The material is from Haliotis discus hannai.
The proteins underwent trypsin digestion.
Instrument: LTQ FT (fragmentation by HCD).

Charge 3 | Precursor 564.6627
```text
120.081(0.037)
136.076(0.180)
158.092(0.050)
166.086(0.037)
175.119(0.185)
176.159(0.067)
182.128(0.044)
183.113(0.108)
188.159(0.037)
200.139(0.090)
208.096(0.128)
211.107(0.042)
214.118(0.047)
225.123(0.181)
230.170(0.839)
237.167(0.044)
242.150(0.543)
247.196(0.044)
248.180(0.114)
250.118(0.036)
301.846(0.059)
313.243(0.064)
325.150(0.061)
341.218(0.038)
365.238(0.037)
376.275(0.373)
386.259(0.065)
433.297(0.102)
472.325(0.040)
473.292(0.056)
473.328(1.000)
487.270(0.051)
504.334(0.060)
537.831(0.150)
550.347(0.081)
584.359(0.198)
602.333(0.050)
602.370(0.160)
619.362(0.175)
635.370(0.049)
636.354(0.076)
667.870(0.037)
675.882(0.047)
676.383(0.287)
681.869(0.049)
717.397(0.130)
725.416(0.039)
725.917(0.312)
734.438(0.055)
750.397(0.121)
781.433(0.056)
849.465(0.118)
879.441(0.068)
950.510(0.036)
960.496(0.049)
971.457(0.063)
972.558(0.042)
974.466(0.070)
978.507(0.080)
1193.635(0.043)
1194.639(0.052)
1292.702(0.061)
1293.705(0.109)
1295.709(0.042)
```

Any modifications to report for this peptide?
Yes, the peptide has a TMT 6/10/11-plex tag on K6 and a TMT 6/10/11-plex tag on K10.

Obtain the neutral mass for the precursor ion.
First m/z − 1.00728, then × 3: 1690.966 Da.

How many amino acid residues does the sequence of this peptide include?
A total of 10 residues.

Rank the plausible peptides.
IQVNYK[TMT6plex]DEPK[TMT6plex]
ID confidence: 0.99
Close rivals: -

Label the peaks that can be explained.
136.076 imm Y; 214.118 internal VN; 225.123 b_2-NH3; 230.170 cleaved tag; 237.167 y_2²⁺; 242.150 b_2; 341.218 b_3; 376.275 y_1; 473.292 internal K[TMT6plex]D; 473.328 y_2; 537.831 y_5²⁺; 584.359 y_3-H2O; 602.333 internal K[TMT6plex]DE; 602.370 y_3; 619.362 y_6²⁺; 635.370 internal NYK[TMT6plex]; 636.354 internal YK[TMT6plex]D; 667.870 y_7-NH3²⁺; 676.383 y_7²⁺; 717.397 y_4; 725.917 y_8²⁺; 734.438 internal VNYK[TMT6plex]; 750.397 internal NYK[TMT6plex]D; 781.433 y_9-NH3²⁺

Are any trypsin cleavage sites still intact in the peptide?
1, on the C-terminal side of K6.

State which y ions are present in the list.
y1, y2, y3, y4, y5, y6, y7 and y8.

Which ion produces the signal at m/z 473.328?
m/z 473.328 is y_2: the last 2 residues (PK), charge 1+.

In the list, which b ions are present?
b2 and b3.